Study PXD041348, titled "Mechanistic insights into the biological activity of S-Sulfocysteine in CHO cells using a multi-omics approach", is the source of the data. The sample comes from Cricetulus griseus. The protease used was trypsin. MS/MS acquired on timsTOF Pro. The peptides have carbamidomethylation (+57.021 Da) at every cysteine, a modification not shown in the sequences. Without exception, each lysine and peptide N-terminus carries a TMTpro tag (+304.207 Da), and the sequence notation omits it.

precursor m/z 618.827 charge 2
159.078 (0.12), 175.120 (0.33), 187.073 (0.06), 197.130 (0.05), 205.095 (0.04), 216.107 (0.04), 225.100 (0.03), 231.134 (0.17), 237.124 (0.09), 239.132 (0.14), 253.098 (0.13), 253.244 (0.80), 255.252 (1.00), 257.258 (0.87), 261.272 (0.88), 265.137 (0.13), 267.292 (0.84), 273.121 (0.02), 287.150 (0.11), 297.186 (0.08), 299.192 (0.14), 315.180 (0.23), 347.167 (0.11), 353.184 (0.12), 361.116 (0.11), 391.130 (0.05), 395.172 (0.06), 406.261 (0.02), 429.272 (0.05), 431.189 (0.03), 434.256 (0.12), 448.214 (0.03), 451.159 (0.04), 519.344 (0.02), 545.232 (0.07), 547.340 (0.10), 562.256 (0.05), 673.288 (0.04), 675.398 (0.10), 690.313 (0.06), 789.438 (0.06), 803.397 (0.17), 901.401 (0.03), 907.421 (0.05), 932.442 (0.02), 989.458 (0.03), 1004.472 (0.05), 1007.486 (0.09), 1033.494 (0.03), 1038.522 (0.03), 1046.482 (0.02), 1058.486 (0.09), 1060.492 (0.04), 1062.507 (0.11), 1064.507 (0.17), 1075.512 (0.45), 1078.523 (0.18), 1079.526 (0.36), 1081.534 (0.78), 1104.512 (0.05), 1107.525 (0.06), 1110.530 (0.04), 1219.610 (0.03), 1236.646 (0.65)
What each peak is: 1236.65: precursor, 175.12: y1, 803.40: y7, 434.26: b1, 347.17: y3, 547.34: b2, 675.40: b3, 545.23: y5-NH3, 690.31: y6, 789.44: b4, 562.26: y5, 673.29: y6-NH3, 448.21: y4, 431.19: y4-NH3, 273.12: y2-NH3, 519.34: a2, 406.26: a1
Peptide: EIQNTGDR
ID confidence: fairly high, 90%
Competing matches: none close
Mods: only the fixed ones; Formula: C44[13C]7H86N14[15N]2O19; Explained intensity: 18%; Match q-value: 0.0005; Protein match: Plectin (LOC113834516, A0A8C2MMF7); Protein positions: 819-826; Organism: Cricetulus griseus; Observed mass: 1235.639 Da